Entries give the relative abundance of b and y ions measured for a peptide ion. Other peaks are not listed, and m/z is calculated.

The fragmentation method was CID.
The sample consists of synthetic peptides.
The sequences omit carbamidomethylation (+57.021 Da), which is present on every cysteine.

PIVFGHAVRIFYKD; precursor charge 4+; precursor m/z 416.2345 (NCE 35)
134.045 (3)[y1] 211.144 (6)[b2] 213.105 (3)[y3^2] 262.140 (1)[y2] 281.157 (1)[y6^3]
286.639 (1)[y4^2] 310.213 (2)[b3] 314.180 (1)[y7^3] 326.184 (14)[b6^2] 326.527 (14)[b9^3]
337.859 (10)[y8^3] 343.181 (1)[y5^2] 361.703 (3)[b7^2] 364.222 (1)[b10^3] 383.545 (9)[y9^3]
402.552 (7)[y10^3] 421.232 (1)[y6^2] 425.203 (1)[y3] 451.575 (15)[y11^3] 457.281 (1)[b4]
467.599 (5)[b12^3] 470.766 (7)[y7^2] 484.598 (100)[y12^3] 489.288 (1)[b9^2] 506.285 (28)[y8^2]
510.298 (42)[b13^3] 514.302 (4)[b5] 522.293 (28)[y13^3] 545.830 (3)[b10^2] 572.271 (1)[y4]
574.814 (7)[y9^2] 603.325 (28)[y10^2] 619.364 (5)[b11^2] 651.361 (1)[b6] 676.859 (19)[y11^2]
685.356 (1)[y5] 700.896 (6)[b12^2] 722.398 (1)[b7] 726.393 (2)[y12^2] 821.467 (1)[b8]
940.525 (1)[y7] 1011.562 (1)[y8]

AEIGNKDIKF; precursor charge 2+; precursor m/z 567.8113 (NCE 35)
166.086 (1)[y1] 201.087 (11)[b2] 294.181 (12)[y2] 307.169 (1)[b6^2] 314.171 (4)[b3]
371.193 (1)[b4] 382.719 (1)[y6^2] 407.265 (64)[y3] 411.229 (2)[y7^2] 421.224 (1)[b8^2]
467.771 (53)[y8^2] 485.235 (18)[b5] 485.272 (18)[b9^2] 522.292 (3)[y4] 532.293 (4)[y9^2]
613.330 (4)[b6] 650.387 (2)[y5] 728.357 (100)[b7] 764.430 (3)[y6] 821.452 (17)[y7]
841.441 (53)[b8] 934.536 (9)[y8] 969.536 (6)[b9]

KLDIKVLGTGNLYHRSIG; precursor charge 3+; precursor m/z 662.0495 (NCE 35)
189.123 (1)[y2] 216.632 (1)[y4^2] 242.186 (8)[b2] 276.155 (1)[y3] 285.161 (7)[y5^2]
349.234 (2)[b6^2] 357.213 (13)[b3] 366.693 (8)[y6^2] 423.235 (6)[y7^2] 432.257 (24)[y4]
434.287 (2)[b8^2] 470.297 (11)[b4] 480.257 (6)[y8^2] 484.811 (2)[b9^2] 508.767 (4)[y9^2]
513.321 (3)[b10^2] 559.291 (19)[y10^2] 569.315 (82)[y5] 570.343 (43)[b11^2] 587.802 (84)[y11^2]
598.392 (70)[b5] 626.885 (22)[b12^2] 644.344 (87)[y12^2] 693.878 (17)[y13^2] 697.461 (8)[b6]
708.417 (8)[b13^2] 732.379 (82)[y6] 757.926 (54)[y14^2] 776.946 (22)[b14^2] 810.545 (10)[b7]
814.468 (70)[y15^2] 845.463 (17)[y7] 854.996 (17)[b15^2] 867.566 (6)[b8] 871.981 (100)[y16^2]
898.513 (12)[b16^2] 928.523 (98)[y17^2] 959.506 (8)[y8] 968.614 (4)[b9] 1016.527 (12)[y9]
1025.635 (4)[b10] 1117.575 (4)[y10] 1139.678 (4)[b11] 1174.596 (12)[y11] 1252.762 (3)[b12]
1287.680 (5)[y12] 1386.749 (1)[y13] 1415.826 (1)[b13] 1514.844 (1)[y14] 1552.885 (1)[b14]

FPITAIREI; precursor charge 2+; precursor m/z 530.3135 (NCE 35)
245.128 (23)[b2] 261.145 (1)[y2] 301.187 (1)[y5^2] 351.711 (1)[y6^2] 358.213 (15)[b3]
400.245 (6)[b7^2] 408.253 (9)[y7^2] 417.246 (28)[y3] 456.779 (84)[y8^2] 459.260 (10)[b4]
464.766 (19)[b8^2] 530.297 (1)[b5] 530.330 (1)[y4] 601.367 (46)[y5] 643.381 (4)[b6]
702.414 (100)[y6] 799.482 (4)[b7] 815.499 (58)[y7] 912.551 (6)[y8] 928.525 (2)[b8]

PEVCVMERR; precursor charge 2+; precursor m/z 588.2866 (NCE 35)
175.119 (17)[y1] 227.103 (25)[b2] 296.155 (4)[y4^2] 326.171 (14)[b3] 331.220 (33)[y2]
345.689 (4)[y5^2] 425.705 (8)[y6^2] 460.263 (7)[y3] 475.239 (100)[y7^2] 486.202 (10)[b4]
501.231 (14)[b8^2] 539.760 (19)[y8^2] 591.303 (2)[y4] 690.372 (6)[y5] 716.311 (5)[b6]
845.353 (21)[b7] 850.402 (3)[y6] 949.471 (14)[y7] 1001.454 (31)[b8] 1078.513 (2)[y8]

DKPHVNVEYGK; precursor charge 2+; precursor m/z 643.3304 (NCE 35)
204.134 (2)[y2] 244.129 (4)[b2] 289.158 (1)[b5^2] 298.158 (1)[y5^2] 341.182 (1)[b3]
346.180 (1)[b6^2] 355.179 (1)[y6^2] 367.198 (13)[y3] 460.235 (1)[b8^2] 473.243 (10)[y8^2]
478.241 (8)[b4] 496.240 (4)[y4] 521.769 (100)[y9^2] 541.767 (1)[b9^2] 570.278 (1)[b10^2]
577.309 (9)[b5] 585.817 (57)[y10^2] 595.309 (3)[y5] 691.352 (2)[b6] 709.352 (15)[y6]
790.421 (3)[b7] 808.420 (15)[y7] 919.463 (13)[b8] 945.479 (12)[y8] 1042.532 (66)[y9]
1082.526 (6)[b9] 1139.548 (3)[b10] 1170.627 (1)[y10]

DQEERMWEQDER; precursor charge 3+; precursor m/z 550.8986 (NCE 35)
175.119 (1)[y1] 210.098 (1)[y3^2] 244.093 (13)[b2] 274.127 (2)[y4^2] 304.162 (17)[y2]
329.643 (3)[b5^2] 338.648 (2)[y5^2] 373.135 (3)[b3] 395.163 (1)[b6^2] 419.188 (5)[y3]
431.688 (4)[y6^2] 488.203 (12)[b7^2] 497.208 (1)[y7^2] 502.178 (2)[b4] 547.247 (1)[y4]
575.259 (6)[y8^2] 616.754 (4)[b9^2] 639.780 (20)[y9^2] 658.279 (3)[b5] 674.267 (8)[b10^2]
676.290 (17)[y5] 704.302 (100)[y10^2] 738.788 (1)[b11^2] 768.331 (1)[y11^2] 789.320 (5)[b6]
862.369 (4)[y6] 975.399 (4)[b7] 993.409 (1)[y7] 1104.442 (3)[b8]

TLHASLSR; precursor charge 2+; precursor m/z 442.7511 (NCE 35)
175.119 (2)[y1] 212.121 (1)[b4^2] 215.139 (2)[b2] 255.637 (1)[b5^2] 262.151 (1)[y2]
267.156 (1)[y5^2] 335.685 (100)[y6^2] 352.198 (11)[b3] 375.235 (2)[y3] 392.227 (3)[y7^2]
423.235 (4)[b4] 462.267 (9)[y4] 510.267 (1)[b5] 533.304 (19)[y5] 623.351 (1)[b6]
670.363 (13)[y6] 710.383 (1)[b7] 783.447 (1)[y7]

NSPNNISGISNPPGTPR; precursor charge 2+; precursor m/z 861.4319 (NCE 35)
272.172 (3)[y2] 299.135 (1)[b3] 373.219 (2)[y3] 413.178 (1)[b4] 413.214 (1)[y8^2]
430.241 (2)[y4] 498.267 (1)[y10^2] 527.221 (8)[b5] 527.294 (8)[y5] 541.783 (1)[y11^2]
598.325 (1)[y12^2] 624.346 (100)[y6] 640.305 (13)[b6] 655.347 (1)[y13^2] 712.368 (1)[y14^2]
727.337 (2)[b7] 738.389 (12)[y7] 760.894 (55)[y15^2] 784.358 (2)[b8] 804.410 (8)[y16^2]
825.421 (37)[y8] 897.442 (14)[b9] 938.505 (4)[y9] 984.474 (4)[b10] 995.527 (13)[y10]
1082.559 (47)[y11] 1098.517 (33)[b11] 1195.570 (8)[b12] 1195.643 (8)[y12] 1292.623 (1)[b13]
1309.686 (3)[y13] 1349.644 (2)[b14] 1423.729 (1)[y14] 1450.692 (5)[b15] 1520.782 (1)[y15]

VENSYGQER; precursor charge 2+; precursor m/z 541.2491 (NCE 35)
175.119 (8)[y1] 229.118 (57)[b2] 245.124 (4)[y4^2] 304.162 (13)[y2] 326.656 (2)[y5^2]
343.161 (1)[b3] 370.172 (2)[y6^2] 430.193 (2)[b4] 432.220 (21)[y3] 489.242 (100)[y4]
593.257 (2)[b5] 650.278 (3)[b6] 652.305 (52)[y5] 739.337 (48)[y6] 778.337 (1)[b7]
853.380 (4)[y7] 907.379 (6)[b8] 982.422 (1)[y8]

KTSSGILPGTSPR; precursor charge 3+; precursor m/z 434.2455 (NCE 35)
159.095 (1)[b3^2] 175.119 (1)[y1] 180.106 (1)[y3^2] 230.150 (1)[b2] 231.121 (1)[b5^2]
259.140 (1)[y5^2] 272.172 (1)[y2] 287.663 (1)[b6^2] 307.666 (100)[y6^2] 317.182 (1)[b3]
344.205 (33)[b7^2] 359.204 (2)[y3] 364.208 (6)[y7^2] 392.732 (4)[b8^2] 421.243 (5)[b9^2]
460.251 (2)[y4] 461.235 (1)[b5] 471.766 (2)[b10^2] 492.777 (1)[y10^2] 515.282 (1)[b11^2]
517.273 (4)[y5] 536.293 (2)[y11^2] 563.809 (1)[b12^2] 574.320 (16)[b6] 586.817 (1)[y12^2]
614.326 (23)[y6] 687.404 (48)[b7] 727.410 (1)[y7] 841.478 (1)[b9]

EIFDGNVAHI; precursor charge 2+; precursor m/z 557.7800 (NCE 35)
243.134 (18)[b2] 269.161 (21)[y2] 277.158 (1)[y5^2] 340.198 (43)[y3] 363.182 (2)[y7^2]
390.202 (3)[b3] 436.717 (100)[y8^2] 439.266 (41)[y4] 492.233 (70)[b9^2] 493.259 (3)[y9^2]
505.229 (6)[b4] 553.309 (1)[y5] 610.331 (48)[y6] 676.294 (2)[b6] 725.358 (47)[y7]
775.362 (2)[b7] 846.399 (1)[b8] 872.426 (67)[y8] 983.458 (15)[b9] 985.510 (1)[y9]

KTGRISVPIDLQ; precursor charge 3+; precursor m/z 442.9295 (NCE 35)
147.076 (12)[y1] 222.140 (1)[b4^2] 230.150 (1)[b2] 260.160 (4)[y2] 287.171 (1)[b3]
322.198 (1)[b6^2] 371.732 (5)[b7^2] 375.187 (1)[y3] 420.259 (1)[b8^2] 443.272 (1)[b4]
476.801 (10)[b9^2] 520.809 (1)[y9^2] 534.314 (23)[b10^2] 549.319 (1)[y10^2] 556.357 (1)[b5]
585.324 (1)[y5] 590.856 (100)[b11^2] 599.843 (2)[y11^2] 643.389 (1)[b6] 684.393 (1)[y6]
742.457 (1)[b7] 771.425 (1)[y7] 839.510 (1)[b8] 952.594 (1)[b9] 1067.621 (1)[b10]